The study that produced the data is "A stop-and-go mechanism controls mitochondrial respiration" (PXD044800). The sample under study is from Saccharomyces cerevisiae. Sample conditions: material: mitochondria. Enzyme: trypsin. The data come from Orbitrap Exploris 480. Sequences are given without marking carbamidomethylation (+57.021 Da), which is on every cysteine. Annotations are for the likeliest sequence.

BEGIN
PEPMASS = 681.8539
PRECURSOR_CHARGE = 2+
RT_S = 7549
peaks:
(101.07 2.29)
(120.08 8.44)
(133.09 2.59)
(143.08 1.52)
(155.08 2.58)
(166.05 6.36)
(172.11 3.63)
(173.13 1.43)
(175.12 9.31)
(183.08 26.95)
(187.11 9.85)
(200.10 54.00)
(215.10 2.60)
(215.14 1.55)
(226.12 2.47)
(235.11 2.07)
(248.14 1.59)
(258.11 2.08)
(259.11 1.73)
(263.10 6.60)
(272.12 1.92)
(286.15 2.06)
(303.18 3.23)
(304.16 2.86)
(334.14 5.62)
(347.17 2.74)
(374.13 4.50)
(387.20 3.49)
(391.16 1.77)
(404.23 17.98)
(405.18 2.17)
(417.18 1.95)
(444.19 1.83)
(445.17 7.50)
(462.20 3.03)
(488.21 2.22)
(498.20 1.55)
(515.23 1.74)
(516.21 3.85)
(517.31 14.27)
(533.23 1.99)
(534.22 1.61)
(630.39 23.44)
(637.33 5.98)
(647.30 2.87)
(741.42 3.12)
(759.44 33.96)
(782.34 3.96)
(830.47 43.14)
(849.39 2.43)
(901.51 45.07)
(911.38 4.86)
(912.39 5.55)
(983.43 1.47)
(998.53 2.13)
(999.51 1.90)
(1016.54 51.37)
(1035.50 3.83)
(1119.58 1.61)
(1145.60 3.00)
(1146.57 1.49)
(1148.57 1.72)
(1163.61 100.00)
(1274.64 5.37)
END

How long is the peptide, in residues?
The peptide has 12 residues.

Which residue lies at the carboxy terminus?
That is arginine (R).

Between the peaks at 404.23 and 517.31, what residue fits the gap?
Gap 113.08: leucine or isoleucine (L/I), residue mass 113.08.

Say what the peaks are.
101.07 -> imm. Q, 120.08 -> imm. F, 143.08 -> AA internal, 172.11 -> a2, 175.12 -> y1, 183.08 -> b2-NH3, 200.10 -> b2, 215.14 -> IT internal, 235.11 -> FD-CO internal, 258.11 -> DAA internal, 263.10 -> FD internal, 272.12 -> AAE internal, 286.15 -> y2-NH3, 303.18 -> y2, 334.14 -> FDA internal, 347.17 -> b3, 391.16 -> QFD internal, 404.23 -> y3, 405.18 -> FDAA internal, 444.19 -> b4-H2O, 445.17 -> b4-NH3, 462.20 -> b4, 515.23 -> b5-H2O, 516.21 -> b5-NH3, 517.31 -> y4, 533.23 -> b5, 630.39 -> y5, 637.33 -> y11-H2O²⁺, 741.42 -> y6-H2O, 759.44 -> y6, 830.47 -> y7, 901.51 -> y8, 998.53 -> y9-H2O, 999.51 -> y9-NH3, 1016.54 -> y9, 1145.60 -> y10-H2O, 1146.57 -> y10-NH3, 1163.61 -> y10, 1274.64 -> y11-NH3

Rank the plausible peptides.
AQFDAAELITQR (secure)

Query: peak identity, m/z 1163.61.
What appears at m/z 1163.61 is y10, namely the last 10 residues (FDAAELITQR), charge 1+.

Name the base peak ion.
You are looking at y10 at m/z 1163.61, which corresponds to the last 10 residues (FDAAELITQR), charge 1+.

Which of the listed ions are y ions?
y1, y2, y3, y4, y5, y6, y7, y8, y9 and y10.